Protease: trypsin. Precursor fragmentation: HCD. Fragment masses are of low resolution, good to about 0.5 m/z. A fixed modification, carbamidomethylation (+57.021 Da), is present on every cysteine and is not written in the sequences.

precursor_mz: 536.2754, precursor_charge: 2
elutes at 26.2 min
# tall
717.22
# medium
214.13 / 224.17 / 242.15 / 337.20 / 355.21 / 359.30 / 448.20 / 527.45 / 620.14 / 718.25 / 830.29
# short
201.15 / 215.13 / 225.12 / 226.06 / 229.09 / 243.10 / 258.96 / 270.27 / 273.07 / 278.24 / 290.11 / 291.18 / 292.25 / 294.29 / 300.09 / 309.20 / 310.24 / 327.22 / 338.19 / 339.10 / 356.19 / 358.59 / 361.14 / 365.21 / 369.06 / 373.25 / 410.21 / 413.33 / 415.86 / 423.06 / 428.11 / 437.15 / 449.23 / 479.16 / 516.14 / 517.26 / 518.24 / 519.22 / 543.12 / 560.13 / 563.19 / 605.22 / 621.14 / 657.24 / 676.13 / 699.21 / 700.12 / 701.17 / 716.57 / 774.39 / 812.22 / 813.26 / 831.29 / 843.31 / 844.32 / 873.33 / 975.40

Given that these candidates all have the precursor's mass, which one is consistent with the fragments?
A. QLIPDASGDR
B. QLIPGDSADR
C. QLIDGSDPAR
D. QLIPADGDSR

It's B: QLIPGDSADR. b and y ions with a match: 9 for A, 12 for B, 8 for C and 8 for D.

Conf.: secure, 99%
Ions assigned:
a_2 214.13
b_2-H2O 224.17
b_2 242.15
b_3-H2O 337.20
b_3 355.21
b_3 M+1 356.19
y_7(2+) 359.30
y_8(2+) 415.86
y_4 448.20
y_4 M+1 449.23
precursor-H2O(2+) 527.45
y_5 563.19
y_6 620.14
y_6 M+1 621.14
y_7-H2O 699.21
y_7 717.22
y_7 M+1 718.25
y_8 830.29
y_8 M+1 831.29